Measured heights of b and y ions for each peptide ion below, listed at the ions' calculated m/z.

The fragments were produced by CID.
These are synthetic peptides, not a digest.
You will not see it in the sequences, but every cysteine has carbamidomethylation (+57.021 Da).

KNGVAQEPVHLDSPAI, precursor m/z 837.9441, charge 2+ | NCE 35
1. (243.145 : 2) b2+
2. (300.167 : 23) b3+
3. (300.192 : 23) y3+
4. (387.224 : 20) y4+
5. (399.235 : 3) b4+
6. (426.235 : 1) y8++
7. (462.251 : 1) b9++
8. (470.272 : 8) b5+
9. (502.251 : 5) y5+
10. (530.780 : 7) b10++
11. (539.282 : 1) y10++
12. (587.322 : 9) b11++
13. (598.331 : 11) b6+
14. (603.312 : 2) y11++
15. (615.335 : 10) y6+
16. (638.830 : 3) y12++
17. (644.836 : 34) b12++
18. (688.352 : 40) b13++
19. (688.364 : 40) y13++
20. (716.875 : 4) y14++
21. (727.373 : 46) b7+
22. (736.878 : 17) b14++
23. (752.394 : 39) y7+
24. (772.397 : 100) b15++
25. (773.897 : 24) y15++
26. (824.426 : 4) b8+
27. (851.462 : 1) y8+
28. (923.495 : 33) b9+
29. (948.515 : 64) y9+
30. (1060.553 : 38) b10+
31. (1077.557 : 16) y10+
32. (1173.637 : 28) b11+
33. (1205.616 : 8) y11+
34. (1276.653 : 30) y12+
35. (1288.664 : 46) b12+
36. (1375.696 : 43) b13+
37. (1375.722 : 43) y13+
38. (1432.743 : 10) y14+
39. (1472.749 : 1) b14+
40. (1543.786 : 1) b15+
41. (1546.786 : 7) y15+

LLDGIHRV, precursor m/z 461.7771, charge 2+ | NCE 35
1. (227.175 : 22) b2+
2. (262.669 : 1) y4++
3. (274.187 : 15) y2+
4. (291.180 : 13) y5++
5. (325.187 : 1) b6++
6. (342.202 : 17) b3+
7. (348.693 : 60) y6++
8. (399.224 : 12) b4+
9. (403.238 : 48) b7++
10. (405.235 : 34) y7++
11. (411.246 : 56) y3+
12. (512.308 : 6) b5+
13. (524.330 : 7) y4+
14. (581.352 : 38) y5+
15. (649.367 : 10) b6+
16. (696.379 : 100) y6+
17. (805.468 : 9) b7+
18. (809.463 : 4) y7+

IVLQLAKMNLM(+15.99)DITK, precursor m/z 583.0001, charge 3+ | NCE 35
1. (181.126 : 1) y3++
2. (213.160 : 7) b2+
3. (248.160 : 1) y2+
4. (312.157 : 1) y5++
5. (326.244 : 2) b3+
6. (361.245 : 1) y3+
7. (383.763 : 1) b7++
8. (425.721 : 2) y7++
9. (449.283 : 1) b8++
10. (454.302 : 3) b4+
11. (476.271 : 2) y4+
12. (491.241 : 1) y8++
13. (555.288 : 11) y9++
14. (562.847 : 7) b10++
15. (567.386 : 7) b5+
16. (590.807 : 6) y10++
17. (623.307 : 5) y5+
18. (636.364 : 2) b11++
19. (638.424 : 4) b6+
20. (647.349 : 17) y11++
21. (693.878 : 2) b12++
22. (711.378 : 20) y12++
23. (736.391 : 6) y6+
24. (750.420 : 4) b13++
25. (766.519 : 5) b7+
26. (767.920 : 100) y13++
27. (800.944 : 4) b14++
28. (850.434 : 4) y7+
29. (897.559 : 1) b8+
30. (981.474 : 2) y8+
31. (1011.602 : 1) b9+
32. (1109.569 : 1) y9+
33. (1124.686 : 1) b10+
34. (1180.606 : 1) y10+
35. (1293.691 : 1) y11+
36. (1386.748 : 1) b12+

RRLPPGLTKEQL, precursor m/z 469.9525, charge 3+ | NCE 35
1. (132.102 : 1) y1+
2. (157.108 : 3) b2++
3. (213.650 : 4) b3++
4. (259.153 : 1) y4++
5. (260.160 : 8) y2+
6. (262.177 : 2) b4++
7. (310.703 : 2) b5++
8. (313.210 : 2) b2+
9. (339.214 : 10) b6++
10. (366.219 : 3) y6++
11. (389.203 : 24) y3+
12. (395.756 : 23) b7++
13. (426.294 : 100) b3+
14. (443.256 : 9) y8++
15. (446.280 : 98) b8++
16. (491.782 : 24) y9++
17. (510.327 : 70) b9++
18. (517.298 : 2) y4+
19. (523.346 : 1) b4+
20. (548.324 : 2) y10++
21. (574.849 : 93) b10++
22. (618.346 : 10) y5+
23. (620.399 : 1) b5+
24. (626.375 : 2) y11++
25. (638.878 : 27) b11++
26. (677.421 : 1) b6+
27. (731.430 : 3) y6+
28. (788.451 : 3) y7+
29. (790.505 : 1) b7+
30. (885.504 : 2) y8+
31. (982.557 : 2) y9+
32. (1095.641 : 1) y10+

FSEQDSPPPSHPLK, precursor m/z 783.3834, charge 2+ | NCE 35
1. (235.108 : 1) b2+
2. (260.197 : 1) y2+
3. (357.250 : 10) y3+
4. (364.150 : 2) b3+
5. (388.227 : 1) y7++
6. (436.753 : 4) y8++
7. (480.269 : 1) y9++
8. (492.209 : 5) b4+
9. (494.309 : 4) y4+
10. (581.341 : 2) y5+
11. (601.812 : 2) y11++
12. (605.262 : 3) b11++
13. (607.236 : 16) b5+
14. (666.333 : 9) y12++
15. (678.393 : 11) y6+
16. (694.268 : 18) b6+
17. (709.849 : 4) y13++
18. (710.331 : 8) b13++
19. (775.446 : 28) y7+
20. (791.321 : 1) b7+
21. (872.499 : 100) y8+
22. (888.373 : 3) b8+
23. (959.531 : 49) y9+
24. (985.426 : 1) b9+
25. (1072.458 : 3) b10+
26. (1074.558 : 21) y10+
27. (1202.616 : 4) y11+
28. (1209.517 : 23) b11+
29. (1331.659 : 1) y12+
30. (1418.691 : 1) y13+
31. (1419.654 : 5) b13+

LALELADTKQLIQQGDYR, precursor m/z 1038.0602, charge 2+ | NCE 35
1. (298.213 : 1) b3+
2. (338.182 : 59) y2+
3. (427.255 : 11) b4+
4. (453.209 : 5) y3+
5. (478.277 : 1) b9++
6. (510.231 : 11) y4+
7. (540.339 : 6) b5+
8. (542.306 : 5) b10++
9. (611.376 : 10) b6+
10. (638.289 : 20) y5+
11. (655.390 : 1) b12++
12. (675.362 : 6) y11++
13. (719.419 : 1) b13++
14. (726.403 : 19) b7+
15. (766.348 : 65) y6+
16. (768.394 : 7) y13++
17. (783.448 : 2) b14++
18. (824.936 : 14) y14++
19. (827.451 : 18) b8+
20. (869.473 : 1) b16++
21. (879.432 : 48) y7+
22. (889.458 : 12) y15++
23. (946.000 : 22) y16++
24. (951.004 : 1) b17++
25. (955.546 : 8) b9+
26. (981.518 : 8) y17++
27. (992.516 : 50) y8+
28. (1083.604 : 22) b10+
29. (1120.575 : 71) y9+
30. (1196.688 : 22) b11+
31. (1248.670 : 33) y10+
32. (1309.773 : 31) b12+
33. (1349.717 : 100) y11+
34. (1437.831 : 10) b13+
35. (1464.744 : 40) y12+
36. (1535.781 : 32) y13+
37. (1565.890 : 8) b14+
38. (1622.911 : 2) b15+
39. (1648.865 : 9) y14+
40. (1737.938 : 53) b16+
41. (1777.908 : 3) y15+
42. (1890.992 : 1) y16+
43. (1901.001 : 5) b17+

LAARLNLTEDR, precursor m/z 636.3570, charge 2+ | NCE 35
1. (185.128 : 2) b2+
2. (256.166 : 2) b3+
3. (263.179 : 1) b5++
4. (290.146 : 49) y2+
5. (317.164 : 1) y5++
6. (320.200 : 1) b6++
7. (374.185 : 2) y6++
8. (412.267 : 10) b4+
9. (419.188 : 4) y3+
10. (427.266 : 1) b8++
11. (430.727 : 2) y7++
12. (508.778 : 5) y8++
13. (520.236 : 13) y4+
14. (525.351 : 3) b5+
15. (544.296 : 5) y9++
16. (579.815 : 6) y10++
17. (633.320 : 1) y5+
18. (639.394 : 1) b6+
19. (747.363 : 17) y6+
20. (752.478 : 14) b7+
21. (853.525 : 11) b8+
22. (860.447 : 28) y7+
23. (982.568 : 80) b9+
24. (1016.548 : 1) y8+
25. (1087.585 : 1) y9+
26. (1097.595 : 100) b10+

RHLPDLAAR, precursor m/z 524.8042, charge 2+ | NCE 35
1. (175.119 : 15) y1+
2. (215.642 : 1) y4++
3. (246.156 : 1) y2+
4. (273.156 : 1) y5++
5. (294.167 : 3) b2+
6. (310.169 : 2) b5++
7. (317.193 : 1) y3+
8. (366.711 : 4) b6++
9. (378.224 : 1) y7++
10. (402.230 : 5) b7++
11. (407.251 : 6) b3+
12. (430.277 : 100) y4+
13. (437.748 : 2) b8++
14. (446.754 : 5) y8++
15. (504.304 : 2) b4+
16. (545.304 : 1) y5+
17. (619.331 : 88) b5+
18. (642.357 : 12) y6+
19. (732.415 : 4) b6+
20. (755.441 : 13) y7+
21. (803.452 : 5) b7+
22. (874.489 : 15) b8+
23. (892.500 : 32) y8+